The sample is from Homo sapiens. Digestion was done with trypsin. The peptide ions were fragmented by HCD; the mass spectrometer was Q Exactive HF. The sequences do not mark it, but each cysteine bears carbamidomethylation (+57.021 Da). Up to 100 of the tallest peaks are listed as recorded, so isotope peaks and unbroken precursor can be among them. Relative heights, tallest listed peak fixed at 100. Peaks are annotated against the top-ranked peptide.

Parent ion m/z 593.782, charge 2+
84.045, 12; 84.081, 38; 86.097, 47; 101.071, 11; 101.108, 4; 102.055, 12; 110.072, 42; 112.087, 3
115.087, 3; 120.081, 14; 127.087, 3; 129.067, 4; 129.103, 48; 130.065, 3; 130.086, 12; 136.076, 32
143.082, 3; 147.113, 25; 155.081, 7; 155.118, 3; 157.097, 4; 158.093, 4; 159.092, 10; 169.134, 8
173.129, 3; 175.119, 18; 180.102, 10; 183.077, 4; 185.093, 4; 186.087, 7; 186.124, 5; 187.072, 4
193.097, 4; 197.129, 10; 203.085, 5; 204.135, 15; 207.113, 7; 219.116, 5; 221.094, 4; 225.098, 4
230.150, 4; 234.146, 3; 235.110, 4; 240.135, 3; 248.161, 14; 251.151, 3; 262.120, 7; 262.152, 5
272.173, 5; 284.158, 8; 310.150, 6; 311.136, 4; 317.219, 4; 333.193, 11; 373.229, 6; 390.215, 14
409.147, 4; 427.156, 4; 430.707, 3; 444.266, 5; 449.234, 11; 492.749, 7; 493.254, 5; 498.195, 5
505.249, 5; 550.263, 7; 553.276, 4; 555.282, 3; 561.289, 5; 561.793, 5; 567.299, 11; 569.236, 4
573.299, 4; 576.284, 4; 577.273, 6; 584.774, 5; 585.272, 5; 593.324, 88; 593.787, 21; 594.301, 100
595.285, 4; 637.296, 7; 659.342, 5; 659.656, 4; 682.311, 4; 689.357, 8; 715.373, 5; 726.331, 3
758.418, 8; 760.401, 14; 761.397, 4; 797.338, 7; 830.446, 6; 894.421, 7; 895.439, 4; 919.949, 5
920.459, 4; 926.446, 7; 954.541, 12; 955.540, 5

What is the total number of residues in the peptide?
Peptide length = 11 residues.

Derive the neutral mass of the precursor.
1185.549 Da [(m/z − 1.00728) × 2].

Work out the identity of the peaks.
| m/z | ion |
|---|---|
| 129.103 | y(1)-H2O |
| 86.097 | L/I immonium |
| 110.072 | H immonium |
| 84.081 | K-NH3 immonium |
| 147.113 | y(1) |
| 204.135 | y(2) |
| 760.401 | y(7) |
| 390.215 | y(3) |
| 130.086 | y(1)-NH3 |
| 449.234 | y(8)++ |
| 159.092 | W immonium |
| 689.357 | y(6) |
| 492.749 | y(9)++ |
| 797.338 | b(8) |
| 550.263 | y(10)++ |
| 493.254 | y(9)++ isotope |
| 584.774 | precursor-H2O++ |
| 186.124 | y(2)-H2O |
| 585.272 | precursor-H2O++ isotope |
| 498.195 | b(5) |
| 569.236 | b(6) |
| 682.311 | b(7) |
| 409.147 | b(4)-H2O |
| 101.108 | K immonium |
| 427.156 | b(4) |

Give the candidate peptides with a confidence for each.
SN[Deamidated]SHAAIDWGK [99%]

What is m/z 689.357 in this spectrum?
The ion observed at m/z 689.357 is y(6). It represents the last 6 residues (AIDWGK), charge 1+.

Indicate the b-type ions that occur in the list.
b4, b5, b6, b7 and b8.